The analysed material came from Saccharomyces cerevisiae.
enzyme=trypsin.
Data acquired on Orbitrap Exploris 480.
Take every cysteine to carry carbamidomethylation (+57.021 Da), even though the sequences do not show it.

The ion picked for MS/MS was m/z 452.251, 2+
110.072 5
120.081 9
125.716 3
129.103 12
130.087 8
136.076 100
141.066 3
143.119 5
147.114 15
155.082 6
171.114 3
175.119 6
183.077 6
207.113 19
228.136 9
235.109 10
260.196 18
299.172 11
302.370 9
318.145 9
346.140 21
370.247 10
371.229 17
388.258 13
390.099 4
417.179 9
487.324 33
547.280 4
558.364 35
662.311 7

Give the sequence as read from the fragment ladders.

Precursor record: m/z 452.251 | charge 2+ | neutral mass 902.487 Da.

With water plus a proton (19.018) as the starting point, the y ladder from the C-terminus reads:
y1 147.114: +128.096 = K
y2 260.196: +113.082 = L/I
y3 388.258: +128.062 = Q
y4 487.324: +99.066 = V
y5 558.364: +71.040 = A
Spacing between the final y ion and MH+: 345.13 = unidentified residues

Starting from a proton (1.007), the b series reads from the N-terminus:
b(n) 183.077: +182.070 = unidentified residues
b(n) 346.140: +163.063 = Y
b(n) 417.179: +71.039 = A

These singly charged ions give only part of the sequence: <182.070>YAVQLK. Mass does not tell L from I, so L stands for either.

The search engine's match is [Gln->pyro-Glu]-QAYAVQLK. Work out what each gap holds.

The gap of 182.070 is [Gln->pyro-Glu]-QA, calculated 182.069.
Its calculated mass is 902.486 Da, and the precursor gives 902.487.

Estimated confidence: very high
Ions assigned: y1 +K at 147.114 | y2 +L at 260.196 | y3 +Q at 388.258 | y4 +V at 487.324 | y5 +A at 558.364 | b2 +[Gln->pyro-Glu]-QA at 183.077 | b3 +Y at 346.140 | b4 +A at 417.179 | y1-H2O at 129.103 | y1-NH3 at 130.087 | y3-H2O at 370.247 | y3-NH3 at 371.229 | a2 at 155.082 | a3 at 318.145 | int. AV-CO at 143.119 | int. AV at 171.114 | int. AY-CO at 207.113 | int. VQ at 228.136 | int. AY at 235.109 | int. AVQ at 299.172 | imm(Y) at 136.076